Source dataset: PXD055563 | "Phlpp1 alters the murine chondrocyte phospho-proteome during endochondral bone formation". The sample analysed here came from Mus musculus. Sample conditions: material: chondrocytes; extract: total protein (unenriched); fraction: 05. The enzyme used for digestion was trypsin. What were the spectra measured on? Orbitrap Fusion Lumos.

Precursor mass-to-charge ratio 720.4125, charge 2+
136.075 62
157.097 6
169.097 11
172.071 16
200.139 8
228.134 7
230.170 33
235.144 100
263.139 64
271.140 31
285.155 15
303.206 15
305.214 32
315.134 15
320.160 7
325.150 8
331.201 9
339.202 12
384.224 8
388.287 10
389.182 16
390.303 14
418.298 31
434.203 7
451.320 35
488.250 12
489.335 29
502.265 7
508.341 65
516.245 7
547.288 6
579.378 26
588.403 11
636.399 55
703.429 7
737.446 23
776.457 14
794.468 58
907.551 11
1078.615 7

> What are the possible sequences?
VYVGNLGTGAGK(tmtpro)
ID confidence: 0.99
Could also be: -

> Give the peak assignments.
a2 at 235.144; y2 at 508.341; b2 at 263.139; imm Y at 136.075; y6 at 794.468; y4 at 636.399; y1 at 451.320; cleaved tag at 305.214; VGN internal at 271.140; y3 at 579.378; y5 at 737.446; GN internal at 172.071; GNL internal at 285.155; y6-H2O at 776.457; y7 at 907.551; NL-CO internal at 200.139; VGNL internal at 384.224; y9 at 1078.615; YVG internal at 320.160; b5-NH3 at 516.245; NL internal at 228.134; YVGN internal at 434.203; VG internal at 157.097

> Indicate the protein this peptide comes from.
Serine/arginine-rich splicing factor 7 (Srsf7, Q8BL97), residues 42 to 53.

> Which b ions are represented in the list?
b2.

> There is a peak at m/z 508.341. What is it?
m/z 508.341: y2, the last 2 residues (GK), charge 1+.